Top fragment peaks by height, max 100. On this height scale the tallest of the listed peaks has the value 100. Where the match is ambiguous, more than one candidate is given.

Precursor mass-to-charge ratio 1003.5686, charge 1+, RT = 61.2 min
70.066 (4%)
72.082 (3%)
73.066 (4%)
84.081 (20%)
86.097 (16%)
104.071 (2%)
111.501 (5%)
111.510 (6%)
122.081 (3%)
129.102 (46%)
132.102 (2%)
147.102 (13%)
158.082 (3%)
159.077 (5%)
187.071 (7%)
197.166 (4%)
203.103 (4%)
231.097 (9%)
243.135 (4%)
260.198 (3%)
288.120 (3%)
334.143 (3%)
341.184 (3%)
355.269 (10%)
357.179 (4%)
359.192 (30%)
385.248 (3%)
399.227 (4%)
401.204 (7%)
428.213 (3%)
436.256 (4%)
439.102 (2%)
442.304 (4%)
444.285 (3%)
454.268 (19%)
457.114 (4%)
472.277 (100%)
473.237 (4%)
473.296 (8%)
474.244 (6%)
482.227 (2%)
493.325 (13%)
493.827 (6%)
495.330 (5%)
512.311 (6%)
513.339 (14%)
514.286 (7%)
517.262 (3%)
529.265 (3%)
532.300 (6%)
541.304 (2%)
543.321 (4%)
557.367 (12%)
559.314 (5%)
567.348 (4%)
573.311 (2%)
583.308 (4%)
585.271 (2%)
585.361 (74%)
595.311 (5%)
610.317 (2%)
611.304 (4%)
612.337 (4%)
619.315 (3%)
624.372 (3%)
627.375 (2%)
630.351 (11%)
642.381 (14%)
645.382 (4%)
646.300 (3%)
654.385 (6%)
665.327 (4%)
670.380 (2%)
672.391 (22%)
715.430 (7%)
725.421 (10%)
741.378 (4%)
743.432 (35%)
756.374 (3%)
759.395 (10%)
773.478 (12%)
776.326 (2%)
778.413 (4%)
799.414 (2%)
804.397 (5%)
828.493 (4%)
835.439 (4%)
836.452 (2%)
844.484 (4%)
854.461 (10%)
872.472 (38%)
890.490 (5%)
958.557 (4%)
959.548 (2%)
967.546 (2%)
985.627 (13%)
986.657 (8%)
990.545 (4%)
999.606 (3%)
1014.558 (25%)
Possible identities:
1. TEKIISAEL - 99%
Mods: none
Calculated mass: 1002.5597 Da
Error: +1.6 ppm
Matched intensity: 56%
Order not shown by the fragments: T1-E2
Fragment matches: y1 132.102; y5 532.300; y6 645.382; y7 773.478; b2 231.097; b3 359.192; b4 472.277; b5 585.361; b6 672.391; b7 743.432; b8 872.472; y2-H2O 243.135; y4-H2O 401.204; y5-H2O 514.286; y6-H2O 627.375; b4-H2O 454.268; b5-H2O 567.348; b6-H2O 654.385; b7-H2O 725.421; b8-H2O 854.461; a2 203.103; a4 444.285; a5 557.367; a8 844.484; int SA 159.077; int SAE 288.120; int KII 355.269; int IISA 385.248; int KIIS 442.304; K-NH3 immonium 84.081; L/I immonium 86.097

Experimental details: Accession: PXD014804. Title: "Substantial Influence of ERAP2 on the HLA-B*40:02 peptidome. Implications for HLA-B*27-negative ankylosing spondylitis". The sample under study is from Homo sapiens. Conditions of this sample: strain: HMy2.C1R transfected with HLA-B*40:02; material: B lymphoblastoid cells; extract: HLA class I-bound peptides (W6/32 immunoaffinity, acid elution). The experiment did not involve protease digestion of the sample. Precursors were fragmented using HCD; instrument: Q Exactive.